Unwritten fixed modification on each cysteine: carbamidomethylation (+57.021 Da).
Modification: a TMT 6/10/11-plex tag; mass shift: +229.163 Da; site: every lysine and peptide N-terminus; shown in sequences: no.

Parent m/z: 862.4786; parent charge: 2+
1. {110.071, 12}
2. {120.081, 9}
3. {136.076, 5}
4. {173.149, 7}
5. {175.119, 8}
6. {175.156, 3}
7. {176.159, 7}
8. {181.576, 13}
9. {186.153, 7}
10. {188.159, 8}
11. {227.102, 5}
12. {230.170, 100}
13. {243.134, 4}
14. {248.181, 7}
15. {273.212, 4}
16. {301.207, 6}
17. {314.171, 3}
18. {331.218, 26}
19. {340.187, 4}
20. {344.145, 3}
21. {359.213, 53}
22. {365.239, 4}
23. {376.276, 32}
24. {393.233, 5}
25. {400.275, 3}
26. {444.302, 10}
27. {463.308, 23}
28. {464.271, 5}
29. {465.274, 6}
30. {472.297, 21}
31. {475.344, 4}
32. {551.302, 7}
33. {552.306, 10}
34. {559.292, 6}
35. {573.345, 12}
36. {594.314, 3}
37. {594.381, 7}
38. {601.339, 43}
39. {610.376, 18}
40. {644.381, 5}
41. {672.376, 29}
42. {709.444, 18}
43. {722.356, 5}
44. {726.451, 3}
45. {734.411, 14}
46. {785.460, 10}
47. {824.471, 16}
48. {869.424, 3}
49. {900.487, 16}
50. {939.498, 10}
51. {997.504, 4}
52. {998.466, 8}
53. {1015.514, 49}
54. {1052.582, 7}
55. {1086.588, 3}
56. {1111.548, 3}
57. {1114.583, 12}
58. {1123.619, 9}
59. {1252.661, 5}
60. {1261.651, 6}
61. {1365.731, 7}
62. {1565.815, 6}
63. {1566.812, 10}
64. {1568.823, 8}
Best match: ELEALDDVFSK
Certainty: 99%
Modified residues: only the fixed ones
Monoisotopic mass: 1722.9446 Da
Backbone bonds with an ion: 10 of 10
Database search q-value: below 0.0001
From protein: Neudesin (Nenf, Q9CQ45)
Taxon: Mus musculus
Order not shown by the fragments: none
Interpreted peaks: [(230.170, "whole tag"), (359.213, "b(1)"), (1015.514, "b(7)"), (601.339, "b(3)"), (376.276, "y(1)"), (672.376, "b(4)"), (331.218, "a(1)"), (463.308, "y(2)"), (472.297, "b(2)"), (709.444, "y(4)"), (610.376, "y(3)"), (900.487, "b(6)"), (824.471, "y(5)"), (573.345, "a(3)"), (1114.583, "b(8)"), (939.498, "y(6)"), (785.460, "b(5)"), (444.302, "a(2)"), (120.081, "imm F"), (1123.619, "y(8)"), (1052.582, "y(7)"), (1261.651, "b(9)"), (1252.661, "y(9)"), (644.381, "a(4)"), (243.134, "internal LE"), (997.504, "b(7)-H2O"), (314.171, "internal LEA"), (344.145, "internal LDD"), (1086.588, "a(8)")]
Further peaks fit a co-eluting peptide: EAEYFELPELVR (2+), giving y(1) 175.119, b(3) 559.292, b(4) 722.356, y(6) 726.451, b(5) 869.424, b(6) 998.466, b(7) 1111.548

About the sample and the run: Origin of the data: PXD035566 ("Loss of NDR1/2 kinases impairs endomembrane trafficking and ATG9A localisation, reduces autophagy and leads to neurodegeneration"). Sample organism: Mus musculus. The sample: strain: C57BL/6J background; material: hippocampus; time: postnatal day 20; extract: total proteome (phospho-enrichment flow-through), high-pH reversed-phase fraction; tmt mix: 5 control and 5 Ndr1/2 double knockout hippocampi; fraction: high-pH fraction 4. Protease for the digest: trypsin. These are HCD spectra acquired on Orbitrap Eclipse.